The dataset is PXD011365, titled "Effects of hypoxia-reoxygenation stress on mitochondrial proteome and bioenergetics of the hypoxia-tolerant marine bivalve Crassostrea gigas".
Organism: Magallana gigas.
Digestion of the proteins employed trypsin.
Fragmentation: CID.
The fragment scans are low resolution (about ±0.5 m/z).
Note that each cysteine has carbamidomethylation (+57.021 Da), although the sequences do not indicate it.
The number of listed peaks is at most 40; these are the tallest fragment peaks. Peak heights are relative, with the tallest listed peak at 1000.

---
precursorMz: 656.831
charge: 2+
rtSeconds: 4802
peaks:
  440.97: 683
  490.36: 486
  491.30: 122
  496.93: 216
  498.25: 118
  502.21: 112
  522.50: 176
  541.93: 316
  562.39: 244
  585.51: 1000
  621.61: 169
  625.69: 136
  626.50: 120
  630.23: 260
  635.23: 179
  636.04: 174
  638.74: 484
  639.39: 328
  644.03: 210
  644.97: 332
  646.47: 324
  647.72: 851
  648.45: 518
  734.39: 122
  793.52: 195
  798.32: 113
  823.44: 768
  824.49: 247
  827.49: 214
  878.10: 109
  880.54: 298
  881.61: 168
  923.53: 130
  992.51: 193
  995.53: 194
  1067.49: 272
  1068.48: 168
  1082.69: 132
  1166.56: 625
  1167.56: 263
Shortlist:
  [Acetyl]-TSSDSFRPFVK | 99%
Modifications: acetylation on the N-terminus; Molecular formula: C59H89N15O19; Theoretical neutral mass: 1311.6459 Da; Matched intensity: 62%; Cleavages seen: 9 of 10; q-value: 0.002; Protein match: Bcl-2 Bcl-2 homology region 1-3 domain-containing protein (A0A8W8NLG0); Residues: 2-12; Organism: Magallana gigas; Precursor neutral mass: 1311.647 Da; Order taken from the database: P8-F9
Peak identities:
  440.97 y7^2+
  490.36 y4
  491.30 y4 isotope
  498.25 y8^2+
  502.21 b5-H2O
  541.93 y9^2+
  585.51 y10^2+
  646.47 y5
  647.72 prec-H2O^2+
  793.52 y6
  823.44 b7
  824.49 b7 isotope
  880.54 y7
  881.61 y7 isotope
  995.53 y8
  1067.49 b9
  1068.48 b9 isotope
  1082.69 y9
  1166.56 b10
  1167.56 b10 isotope